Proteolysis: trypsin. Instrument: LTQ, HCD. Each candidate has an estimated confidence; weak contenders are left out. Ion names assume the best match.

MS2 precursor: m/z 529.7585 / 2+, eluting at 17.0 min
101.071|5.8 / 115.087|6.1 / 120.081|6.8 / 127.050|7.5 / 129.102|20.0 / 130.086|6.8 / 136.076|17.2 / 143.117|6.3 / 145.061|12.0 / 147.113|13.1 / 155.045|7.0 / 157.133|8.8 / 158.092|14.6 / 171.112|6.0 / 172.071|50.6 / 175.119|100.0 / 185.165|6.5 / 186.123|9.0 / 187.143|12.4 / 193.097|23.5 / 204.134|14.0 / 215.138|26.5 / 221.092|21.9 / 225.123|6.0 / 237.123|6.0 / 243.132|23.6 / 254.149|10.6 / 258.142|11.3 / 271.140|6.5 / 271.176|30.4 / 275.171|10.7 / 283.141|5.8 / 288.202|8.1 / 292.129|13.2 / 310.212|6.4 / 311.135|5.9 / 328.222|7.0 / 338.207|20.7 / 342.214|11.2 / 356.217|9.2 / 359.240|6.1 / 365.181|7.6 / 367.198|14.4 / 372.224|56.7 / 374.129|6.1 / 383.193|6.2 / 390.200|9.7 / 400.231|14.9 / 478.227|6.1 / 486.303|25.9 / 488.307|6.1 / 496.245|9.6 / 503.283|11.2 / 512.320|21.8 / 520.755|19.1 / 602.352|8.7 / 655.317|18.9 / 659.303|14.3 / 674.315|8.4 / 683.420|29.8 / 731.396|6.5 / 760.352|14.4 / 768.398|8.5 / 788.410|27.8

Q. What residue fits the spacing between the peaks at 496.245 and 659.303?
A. The observed gap, 163.058, agrees with the residue mass of tyrosine (Y), 163.063.

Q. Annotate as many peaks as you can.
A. 147.11 -> y1+ +K, 204.13 -> y2+ +G, 367.20 -> y3+ +Y, 496.25 -> y4+ +E, 659.30 -> y5+ +Y, 760.35 -> y6+ +T, 129.10 -> y1-H2O+, 130.09 -> y1-NH3+, 186.12 -> y2-H2O+, 478.23 -> y4-H2O+, 383.19 -> b4-NH3+, 674.32 -> b6-H2O+, 101.07 -> a1+, 158.09 -> a2+, 271.18 -> a3+, 520.76 -> prec-H2O++, 136.08 -> Imm-Y

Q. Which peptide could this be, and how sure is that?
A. QGITYEYGK (prob. 90%)
Probably co-isolated: GNVGEVLDQK (2+), giving 172.07 -> b2+, 271.14 -> b3+, 275.17 -> y2+, 390.20 -> y3+, 503.28 -> y4+, 602.35 -> y5+, 731.40 -> y6+, 788.41 -> y7+